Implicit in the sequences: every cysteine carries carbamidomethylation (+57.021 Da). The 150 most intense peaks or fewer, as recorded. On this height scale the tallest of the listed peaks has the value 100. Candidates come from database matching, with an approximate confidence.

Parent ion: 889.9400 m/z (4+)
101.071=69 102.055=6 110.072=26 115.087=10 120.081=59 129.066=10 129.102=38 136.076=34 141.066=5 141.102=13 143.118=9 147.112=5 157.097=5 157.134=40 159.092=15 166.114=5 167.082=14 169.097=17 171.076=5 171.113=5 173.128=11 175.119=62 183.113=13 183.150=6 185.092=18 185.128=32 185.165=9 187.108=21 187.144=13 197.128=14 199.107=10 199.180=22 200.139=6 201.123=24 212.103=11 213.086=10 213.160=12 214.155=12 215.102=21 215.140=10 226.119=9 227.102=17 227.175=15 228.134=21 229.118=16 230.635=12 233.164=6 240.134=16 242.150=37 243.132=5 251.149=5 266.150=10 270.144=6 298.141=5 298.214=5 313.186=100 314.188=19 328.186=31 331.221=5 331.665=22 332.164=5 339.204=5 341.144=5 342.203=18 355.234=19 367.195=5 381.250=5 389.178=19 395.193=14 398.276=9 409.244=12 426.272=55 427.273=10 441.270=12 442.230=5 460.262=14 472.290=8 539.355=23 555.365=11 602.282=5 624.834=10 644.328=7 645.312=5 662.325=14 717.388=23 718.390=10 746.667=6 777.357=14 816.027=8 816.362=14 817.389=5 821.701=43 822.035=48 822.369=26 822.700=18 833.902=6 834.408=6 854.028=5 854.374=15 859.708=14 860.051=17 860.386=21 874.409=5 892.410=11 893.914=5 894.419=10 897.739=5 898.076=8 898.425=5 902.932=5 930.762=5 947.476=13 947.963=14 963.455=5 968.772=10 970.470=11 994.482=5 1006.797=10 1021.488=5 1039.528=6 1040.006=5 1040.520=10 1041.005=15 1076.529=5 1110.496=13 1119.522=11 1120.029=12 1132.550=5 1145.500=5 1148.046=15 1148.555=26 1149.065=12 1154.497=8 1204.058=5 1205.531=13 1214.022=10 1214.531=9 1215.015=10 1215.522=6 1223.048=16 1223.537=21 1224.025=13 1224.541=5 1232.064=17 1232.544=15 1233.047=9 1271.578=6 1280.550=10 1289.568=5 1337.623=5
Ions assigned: 313.186 is b3; 101.071 is Q immonium; 175.119 is y1; 426.272 is b4; 822.035 is y21^3 M+1; 821.701 is y21^3; 157.134 is a2; 185.128 is b2; 328.186 is int LDV; 822.369 is y21^3 M+2; 539.355 is b5; 331.665 is y5^2; 355.234 is int LQL; 389.178 is y6^2; 314.188 is b3 M+1; 822.700 is y21^3 M+3; 342.203 is int ILD; 1223.048 is y21-H2O^2; 662.325 is y5; 777.357 is y6; 859.708 is y22^3; 460.262 is y3; 1110.496 is y19-NH3^2; 441.270 is int ILDV; 230.635 is y3^2; 409.244 is b4-NH3; 1280.550 is y22-NH3^2; 968.772 is y25^3; 894.419 is y15-NH3^2; 427.273 is b4 M+1; 398.276 is a4; 102.055 is E immonium; 602.282 is y15^3; 341.144 is int NPE; 893.914 is y15-H2O^2; 332.164 is y5^2 M+1; 166.114 is y2^2; 442.230 is int DVLN; 298.214 is int VVV; 902.932 is y15^2; 331.221 is y2
Sequence: ALQLILDVLNPETSEDENDRVVVTDDSDERR via the M+1 peak - toss-up, 55%; ALQLILDVLNPETSEDEN(deam)DRVVVTDDSDERR - long shot, 20%; ALQLILDVLN(deam)PETSEDENDRVVVTDDSDERR - long shot, 15%
Source protein: Myb-binding protein 1A (MYBBP1A, Q9BQG0); Position in protein: 685-715; Protein's organism: Homo sapiens; Neutral mass: 3555.731 Da (M+1 peak)

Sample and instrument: Taxon: Homo sapiens. Sample details: material: peripheral blood mononuclear cells; treatment: inflammatory stimulation plus dexamethasone; extract: nuclear proteins; method: Q Exactive LC-MS/MS. Digestion was done with trypsin. MS/MS fragmentation: HCD.